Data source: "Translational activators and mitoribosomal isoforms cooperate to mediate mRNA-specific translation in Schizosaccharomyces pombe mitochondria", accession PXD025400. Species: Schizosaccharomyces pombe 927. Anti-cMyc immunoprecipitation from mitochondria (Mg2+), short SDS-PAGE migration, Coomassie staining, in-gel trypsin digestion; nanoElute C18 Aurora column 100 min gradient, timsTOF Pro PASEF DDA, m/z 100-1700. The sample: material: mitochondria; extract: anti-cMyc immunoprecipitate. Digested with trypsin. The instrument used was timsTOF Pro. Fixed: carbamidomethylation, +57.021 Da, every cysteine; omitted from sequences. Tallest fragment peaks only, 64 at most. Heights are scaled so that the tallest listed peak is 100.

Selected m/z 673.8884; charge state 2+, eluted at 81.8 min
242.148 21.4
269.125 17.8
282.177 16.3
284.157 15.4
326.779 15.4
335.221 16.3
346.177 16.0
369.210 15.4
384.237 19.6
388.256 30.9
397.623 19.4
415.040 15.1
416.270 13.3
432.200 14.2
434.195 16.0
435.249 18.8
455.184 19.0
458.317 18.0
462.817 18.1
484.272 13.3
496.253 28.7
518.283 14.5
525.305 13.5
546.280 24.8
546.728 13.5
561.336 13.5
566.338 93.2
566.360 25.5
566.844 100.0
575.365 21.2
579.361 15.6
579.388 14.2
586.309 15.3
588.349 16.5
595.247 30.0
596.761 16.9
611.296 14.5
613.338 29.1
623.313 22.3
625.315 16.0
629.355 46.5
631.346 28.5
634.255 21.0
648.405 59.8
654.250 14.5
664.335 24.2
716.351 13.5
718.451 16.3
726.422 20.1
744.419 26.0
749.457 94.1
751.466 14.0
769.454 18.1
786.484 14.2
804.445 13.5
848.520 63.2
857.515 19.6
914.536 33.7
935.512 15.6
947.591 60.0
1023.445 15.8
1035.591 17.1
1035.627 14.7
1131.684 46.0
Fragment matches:
566.84	y10(2+) isotope
749.46	y6
566.34	y10(2+)
848.52	y7
947.59	y8
648.41	y5
1131.68	y10
388.26	y3
631.35	internal PSVVTF
284.16	internal PSV
484.27	internal PSVVT
Interpretation: NTPSVVTFLIQK
Posterior probability: 99%
Alternatives: n/a
Theoretical neutral mass: 1345.7606 Da | Precursor error: +1.3 ppm | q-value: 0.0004 | From protein: Uncharacterized protein C23A1.02c (SPAC23A1.02c, O42841) | Protein's organism: Schizosaccharomyces pombe | Neutral mass: 1345.762 Da | Stretches of unproven order: N1-T2, P3-S4, F8-L9, I10-K12